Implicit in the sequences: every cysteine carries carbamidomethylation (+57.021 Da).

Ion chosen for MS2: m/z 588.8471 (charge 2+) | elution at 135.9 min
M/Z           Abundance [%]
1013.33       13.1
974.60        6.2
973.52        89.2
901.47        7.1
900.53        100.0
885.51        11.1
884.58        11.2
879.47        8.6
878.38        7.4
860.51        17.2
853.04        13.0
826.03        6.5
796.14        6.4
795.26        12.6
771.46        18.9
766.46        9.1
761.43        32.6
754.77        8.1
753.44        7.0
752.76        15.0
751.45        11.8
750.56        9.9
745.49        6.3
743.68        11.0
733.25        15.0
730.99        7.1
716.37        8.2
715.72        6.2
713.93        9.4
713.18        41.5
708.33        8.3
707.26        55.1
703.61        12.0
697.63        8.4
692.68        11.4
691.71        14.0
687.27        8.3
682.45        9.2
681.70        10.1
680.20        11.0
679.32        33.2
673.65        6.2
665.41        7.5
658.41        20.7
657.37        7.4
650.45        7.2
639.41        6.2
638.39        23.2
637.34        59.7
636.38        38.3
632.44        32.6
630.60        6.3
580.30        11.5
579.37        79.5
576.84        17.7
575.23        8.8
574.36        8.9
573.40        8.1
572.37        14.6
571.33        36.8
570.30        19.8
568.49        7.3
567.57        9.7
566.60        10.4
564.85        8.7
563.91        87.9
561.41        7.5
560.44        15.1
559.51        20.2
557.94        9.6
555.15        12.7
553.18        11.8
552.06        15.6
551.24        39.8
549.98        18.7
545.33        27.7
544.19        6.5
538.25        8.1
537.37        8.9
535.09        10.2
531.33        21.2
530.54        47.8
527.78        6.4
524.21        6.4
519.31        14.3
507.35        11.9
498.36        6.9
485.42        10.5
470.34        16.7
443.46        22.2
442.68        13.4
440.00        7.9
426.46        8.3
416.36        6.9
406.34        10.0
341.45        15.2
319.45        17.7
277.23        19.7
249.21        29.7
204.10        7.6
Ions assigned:
ion	m/z
y2+	204.10
y4+	416.36
y5+	545.33
y6+	658.41
y7+	771.46
y8+	900.53
y9++	507.35
b2+	277.23
b3+	406.34
b4+	519.31
b5+	632.44
b6+	761.43
b7+	860.51
b8+	973.52
b9++	551.24
y7-H2O+	753.44
a2+	249.21
precursor-H2O++	579.37
y8+ iso1	901.47
b8+ iso1	974.60
Candidate: YIELLEVLKG
Reliability: 99%
Modifications: none | Chemical formula: C56H93N11O16 | Monoisotopic mass: 1175.6802 Da | Error: -0.4 ppm | Share of listed intensity explained: 33% | Stretches of unproven order: none

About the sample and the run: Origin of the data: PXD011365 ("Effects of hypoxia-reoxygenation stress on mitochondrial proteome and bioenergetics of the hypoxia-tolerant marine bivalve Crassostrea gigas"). The sample was prepared from Magallana gigas. Experimental condition: material: gill mitochondria; extract: phosphoprotein-enriched mitochondrial proteins. Peptides were produced with trypsin as the protease. Note that fragmentation was by CID. Fragment tolerance: 0.5 m/z.